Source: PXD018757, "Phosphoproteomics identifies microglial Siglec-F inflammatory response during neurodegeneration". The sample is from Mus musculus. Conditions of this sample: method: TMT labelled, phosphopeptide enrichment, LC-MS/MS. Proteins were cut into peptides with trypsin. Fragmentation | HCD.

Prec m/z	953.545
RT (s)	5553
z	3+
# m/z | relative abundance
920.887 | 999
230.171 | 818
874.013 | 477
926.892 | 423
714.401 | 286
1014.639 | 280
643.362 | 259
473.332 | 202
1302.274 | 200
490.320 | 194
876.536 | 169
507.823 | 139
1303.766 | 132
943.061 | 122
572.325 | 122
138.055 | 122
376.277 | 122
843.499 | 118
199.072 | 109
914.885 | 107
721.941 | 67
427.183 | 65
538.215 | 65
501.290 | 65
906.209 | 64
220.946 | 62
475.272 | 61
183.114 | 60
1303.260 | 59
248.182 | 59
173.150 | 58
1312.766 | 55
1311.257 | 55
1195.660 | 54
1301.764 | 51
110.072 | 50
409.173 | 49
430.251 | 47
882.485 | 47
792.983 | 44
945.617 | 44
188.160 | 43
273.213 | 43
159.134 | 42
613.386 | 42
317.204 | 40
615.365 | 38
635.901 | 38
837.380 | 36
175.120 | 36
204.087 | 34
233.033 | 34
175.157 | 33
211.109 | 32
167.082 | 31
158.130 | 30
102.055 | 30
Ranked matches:
#1 [+229.1629]-SGTLK[+229.1629]S[+79.9663]PPK[+229.1629]GFDTTAINK[+229.1629] (0.90)
Modifications: a TMT 6/10/11-plex tag on the N-terminus, a TMT 6/10/11-plex tag on K5, phosphorylation on S6, a TMT 6/10/11-plex tag on K9 and a TMT 6/10/11-plex tag on K18 | Chemical formula: C114[13C]16H217N26[15N]4O38P | Matched intensity: 49% | Backbone bonds with an ion: 8 of 17 | Measured neutral mass: 2857.613 Da | Residues the ladder does not order: G2-T3, L4-K5, P7-K9, G10-D12, T13-I16
Peak labels:
* 920.887 = precursor-H3PO4+++
* 230.171 = tag ion
* 874.013 = y(12)++
* 1014.639 = b(6)-H3PO4
* 490.320 = y(2)
* 876.536 = y(6)
* 507.823 = b(6)-H3PO4++
* 943.061 = b(12)-H3PO4++
* 376.277 = y(1)
* 475.272 = b(3)
* 1195.660 = y(9)
* 945.617 = b(5)
* 317.204 = b(1)